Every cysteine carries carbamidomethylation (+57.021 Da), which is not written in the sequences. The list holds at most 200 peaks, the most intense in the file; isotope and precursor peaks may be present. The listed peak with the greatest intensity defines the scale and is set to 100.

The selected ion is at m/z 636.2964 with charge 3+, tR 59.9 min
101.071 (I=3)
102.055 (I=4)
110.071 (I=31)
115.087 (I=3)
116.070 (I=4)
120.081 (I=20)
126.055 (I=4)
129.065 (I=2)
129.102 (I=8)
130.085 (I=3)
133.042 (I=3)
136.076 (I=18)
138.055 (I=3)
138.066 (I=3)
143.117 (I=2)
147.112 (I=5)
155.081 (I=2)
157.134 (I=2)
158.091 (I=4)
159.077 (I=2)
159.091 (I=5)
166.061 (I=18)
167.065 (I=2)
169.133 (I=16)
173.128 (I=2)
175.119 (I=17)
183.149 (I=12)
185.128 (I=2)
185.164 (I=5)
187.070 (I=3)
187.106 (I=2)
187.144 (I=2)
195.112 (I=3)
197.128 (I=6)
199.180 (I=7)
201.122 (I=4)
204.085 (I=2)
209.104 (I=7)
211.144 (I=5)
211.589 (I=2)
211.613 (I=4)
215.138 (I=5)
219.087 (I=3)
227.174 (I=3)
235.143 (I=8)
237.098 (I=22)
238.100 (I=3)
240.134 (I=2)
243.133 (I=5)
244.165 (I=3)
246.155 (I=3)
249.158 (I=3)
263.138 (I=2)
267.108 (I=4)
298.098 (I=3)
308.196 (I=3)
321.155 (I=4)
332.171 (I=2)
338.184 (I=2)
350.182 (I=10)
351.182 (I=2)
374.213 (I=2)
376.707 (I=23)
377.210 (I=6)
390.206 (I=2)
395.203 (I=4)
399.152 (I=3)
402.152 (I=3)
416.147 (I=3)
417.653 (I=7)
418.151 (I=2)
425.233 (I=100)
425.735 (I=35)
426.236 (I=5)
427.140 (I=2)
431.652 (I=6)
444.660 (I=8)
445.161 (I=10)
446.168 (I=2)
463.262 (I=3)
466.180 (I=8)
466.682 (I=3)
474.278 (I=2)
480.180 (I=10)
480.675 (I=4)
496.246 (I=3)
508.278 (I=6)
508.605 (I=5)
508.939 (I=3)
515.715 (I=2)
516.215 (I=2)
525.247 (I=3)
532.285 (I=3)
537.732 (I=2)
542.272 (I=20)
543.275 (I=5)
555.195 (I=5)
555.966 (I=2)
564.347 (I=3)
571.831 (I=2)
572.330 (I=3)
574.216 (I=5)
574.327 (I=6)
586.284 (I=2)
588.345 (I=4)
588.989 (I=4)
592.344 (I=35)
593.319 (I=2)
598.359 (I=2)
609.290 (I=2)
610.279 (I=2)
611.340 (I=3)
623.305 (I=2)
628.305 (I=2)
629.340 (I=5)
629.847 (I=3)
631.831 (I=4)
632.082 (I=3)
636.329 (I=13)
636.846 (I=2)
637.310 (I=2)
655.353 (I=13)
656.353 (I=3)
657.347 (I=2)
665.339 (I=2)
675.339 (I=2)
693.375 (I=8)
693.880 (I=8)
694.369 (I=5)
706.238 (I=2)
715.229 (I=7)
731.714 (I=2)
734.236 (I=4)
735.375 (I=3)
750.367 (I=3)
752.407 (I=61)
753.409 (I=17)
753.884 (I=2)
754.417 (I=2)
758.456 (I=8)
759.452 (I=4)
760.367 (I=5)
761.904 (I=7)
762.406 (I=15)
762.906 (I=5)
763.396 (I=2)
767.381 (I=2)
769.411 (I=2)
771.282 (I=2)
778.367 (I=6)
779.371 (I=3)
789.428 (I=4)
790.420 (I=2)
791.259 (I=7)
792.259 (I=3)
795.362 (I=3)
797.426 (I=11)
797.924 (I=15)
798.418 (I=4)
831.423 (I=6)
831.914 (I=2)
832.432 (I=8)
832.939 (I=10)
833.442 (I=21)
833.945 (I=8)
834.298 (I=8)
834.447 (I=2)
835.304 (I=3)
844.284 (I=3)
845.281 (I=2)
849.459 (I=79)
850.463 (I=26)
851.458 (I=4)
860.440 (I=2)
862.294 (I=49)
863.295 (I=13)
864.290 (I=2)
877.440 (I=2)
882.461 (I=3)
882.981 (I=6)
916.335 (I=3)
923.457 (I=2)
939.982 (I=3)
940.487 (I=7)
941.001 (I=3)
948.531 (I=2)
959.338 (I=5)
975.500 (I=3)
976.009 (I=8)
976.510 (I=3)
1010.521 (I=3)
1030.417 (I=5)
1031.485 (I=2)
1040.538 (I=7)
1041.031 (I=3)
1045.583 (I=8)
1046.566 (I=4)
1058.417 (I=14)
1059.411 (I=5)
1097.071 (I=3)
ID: FCHECGAPVPPIFGYR 0.99
PTMs: only the fixed ones | Elemental formula: C87H123N23O22S2 | Backbone bonds with an ion: 12 of 15 | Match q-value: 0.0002 | Protein match: Double zinc ribbon and ankyrin repeat-containing protein 1 (Dzank1, Q8C008) | Location: 245-260 | Organism: Mus musculus | Precursor neutral mass: 1905.867 Da | Stretches of unproven order: F1-H3, E4-C5
Assigned peaks: 101.07 GA-CO internal; 102.06 E immonium; 110.07 H immonium; 120.08 F immonium; 129.07 GA internal; 133.04 C(cam) immonium; 136.08 Y immonium; 158.09 y1-NH3; 169.13 PV-CO internal; 175.12 y1; 183.15 PI-CO internal; 195.11 PP internal; 197.13 PV internal; 211.14 PI internal; 267.11 HE internal; 298.10 CH internal; 308.20 PPI internal; 321.16 y2-NH3; 338.18 y2; 376.71 y6++; 377.21 y6++ iso1; 395.20 y3; 425.23 y7++; 425.74 y7++ iso1; 426.24 y7++ iso2; 427.14 CHE internal; 431.65 b7++; 445.16 b3; 446.17 b3 iso1; 480.18 b8++; 480.68 b8++ iso1; 525.25 y4-NH3; 542.27 y4; 543.28 y4 iso1; 655.35 y5; 656.35 y5 iso1; 657.35 y5 iso2; 675.34 PPIFGY internal; 706.24 a5; 734.24 b5; 735.38 y6-NH3; 752.41 y6; 753.41 y6 iso1; 754.42 y6 iso2; 791.26 b6; 792.26 b6 iso1; 832.43 y7-NH3; 834.30 a7; 835.30 a7 iso1; 844.28 b7-H2O; 845.28 b7-H2O iso1; 849.46 y7; 850.46 y7 iso1; 851.46 y7 iso2; 862.29 b7; 863.30 b7 iso1; 864.29 b7 iso2; 948.53 y8; 1030.42 a9; 1045.58 y9; 1058.42 b9; 1059.41 b9 iso1

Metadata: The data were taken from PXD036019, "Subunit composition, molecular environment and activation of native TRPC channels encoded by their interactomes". Species in the dataset: Mus musculus and Rattus norvegicus. Recorded for this sample: material: brain plasma membrane-enriched fraction; genotype: TRPC1 knockout; treatment: affinity purification with anti-TRPC1 antibodies (1A+1B); extract: solubilised in ComplexioLyte CL-91. Digestion enzyme: trypsin.